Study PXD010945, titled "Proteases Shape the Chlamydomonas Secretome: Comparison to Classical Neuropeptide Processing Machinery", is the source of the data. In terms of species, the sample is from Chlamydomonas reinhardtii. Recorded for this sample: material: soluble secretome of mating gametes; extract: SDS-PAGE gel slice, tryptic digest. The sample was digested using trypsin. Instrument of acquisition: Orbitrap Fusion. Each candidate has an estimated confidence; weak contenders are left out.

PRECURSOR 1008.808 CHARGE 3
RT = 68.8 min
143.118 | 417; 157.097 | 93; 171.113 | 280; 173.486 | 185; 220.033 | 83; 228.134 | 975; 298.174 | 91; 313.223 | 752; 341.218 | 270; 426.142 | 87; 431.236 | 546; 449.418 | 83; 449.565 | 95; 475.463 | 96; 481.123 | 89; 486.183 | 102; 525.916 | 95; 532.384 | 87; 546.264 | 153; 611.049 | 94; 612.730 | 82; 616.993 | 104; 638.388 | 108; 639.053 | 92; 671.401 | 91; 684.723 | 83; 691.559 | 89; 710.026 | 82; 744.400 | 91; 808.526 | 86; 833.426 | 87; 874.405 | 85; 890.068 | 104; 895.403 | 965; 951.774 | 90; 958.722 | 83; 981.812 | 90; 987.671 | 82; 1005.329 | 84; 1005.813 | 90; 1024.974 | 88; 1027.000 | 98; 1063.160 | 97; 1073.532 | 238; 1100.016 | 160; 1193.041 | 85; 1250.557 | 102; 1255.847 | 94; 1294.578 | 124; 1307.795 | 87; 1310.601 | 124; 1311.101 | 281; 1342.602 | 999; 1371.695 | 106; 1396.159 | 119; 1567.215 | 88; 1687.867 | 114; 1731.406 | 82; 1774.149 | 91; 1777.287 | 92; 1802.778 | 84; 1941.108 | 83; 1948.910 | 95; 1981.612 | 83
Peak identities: 431.236 [y4] | 546.264 [y5 +D] | 744.400 [y7 +VV] | 1073.532 [y11] | 1371.695 [y14 +NAL] | 1100.016 [y22++] | 1193.041 [y24++ +AD] | 1250.557 [y25++ +D] | 1342.602 [y27++ +PS] | 171.113 [b2 +AV] | 228.134 [b3 +G] | 341.218 [b4 +L] | 1310.601 [y27-CH4SO++] | 143.118 [a2] | 313.223 [a4] | 157.097 [VG internal] | 298.174 [LPS internal] | 486.183 [PSDAD internal] | 1311.101 [y27-CH4SO++ isotope]
Interpretation: AVGLPSDADM[Oxidation]GNSEVGHNALGSGQVVDQGAR
Conf.: fairly high
Modified residues: oxidation on M10 | Chemical formula: C122H198N40O48S | Theoretical neutral mass: 3023.4003 Da | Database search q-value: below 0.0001 | Order taken from the database: A1-V2, P5-S6, A8-D9, M10-H17, N18-L20, G21-Q24, Q28-R31